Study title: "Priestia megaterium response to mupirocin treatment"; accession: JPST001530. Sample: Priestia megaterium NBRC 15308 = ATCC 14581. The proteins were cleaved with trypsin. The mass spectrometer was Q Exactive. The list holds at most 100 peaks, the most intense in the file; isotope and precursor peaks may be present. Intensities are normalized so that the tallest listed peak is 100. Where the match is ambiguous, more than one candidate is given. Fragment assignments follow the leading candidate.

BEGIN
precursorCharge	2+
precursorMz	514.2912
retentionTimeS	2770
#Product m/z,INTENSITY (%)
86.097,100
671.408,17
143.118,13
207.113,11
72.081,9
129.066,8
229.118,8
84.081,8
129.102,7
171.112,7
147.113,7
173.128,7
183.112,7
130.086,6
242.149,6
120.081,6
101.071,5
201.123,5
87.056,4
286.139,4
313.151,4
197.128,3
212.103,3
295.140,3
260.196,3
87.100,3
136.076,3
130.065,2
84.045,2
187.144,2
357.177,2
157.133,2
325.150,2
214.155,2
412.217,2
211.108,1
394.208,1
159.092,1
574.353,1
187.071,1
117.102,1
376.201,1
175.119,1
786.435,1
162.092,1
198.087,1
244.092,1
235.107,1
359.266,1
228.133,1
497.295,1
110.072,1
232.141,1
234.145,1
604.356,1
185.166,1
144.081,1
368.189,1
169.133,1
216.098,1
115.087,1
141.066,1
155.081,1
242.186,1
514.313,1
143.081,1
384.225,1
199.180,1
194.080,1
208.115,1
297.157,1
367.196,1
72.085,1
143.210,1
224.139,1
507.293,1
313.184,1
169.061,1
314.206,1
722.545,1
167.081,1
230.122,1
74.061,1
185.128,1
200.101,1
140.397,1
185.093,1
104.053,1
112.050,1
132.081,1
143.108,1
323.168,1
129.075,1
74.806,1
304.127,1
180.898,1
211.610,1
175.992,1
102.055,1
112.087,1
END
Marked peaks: 86.10 -> imm. L/I | 671.41 -> y6 | 143.12 -> GL-CO internal | 72.08 -> imm. V | 129.07 -> b2 | 229.12 -> LD internal | 84.08 -> imm. K-NH3 | 129.10 -> y1-H2O | 171.11 -> GL internal | 147.11 -> y1 | 173.13 -> TV-CO internal | 183.11 -> TV-H2O internal | 130.09 -> y1-NH3 | 242.15 -> b3 | 101.07 -> a2 | 201.12 -> TV internal | 87.06 -> imm. N | 286.14 -> GLD internal | 313.15 -> PNT internal | 212.10 -> PN internal | 295.14 -> PNT-H2O internal | 260.20 -> y2 | 87.10 -> imm. L/I M+1 | 357.18 -> b4 | 214.16 -> a3 | 412.22 -> PNTV internal | 574.35 -> y5 | 786.44 -> y7 | 198.09 -> NT-H2O internal | 359.27 -> y3 | 216.10 -> NT internal | 242.19 -> y2-H2O | 224.14 -> b3-H2O | 314.21 -> TVL internal | 230.12 -> LD internal M+1 | 74.06 -> imm. T
Candidates, best first:
#1 AGLDPNTVLK (prob. 0.99)
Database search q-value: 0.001
From protein: Ketopantoate reductase PanE/ApbA family protein (BG04_2980, A0A0B6AET4)
Location: 197-206
Order not fixed by the main ion series: A1-G2, N6-T7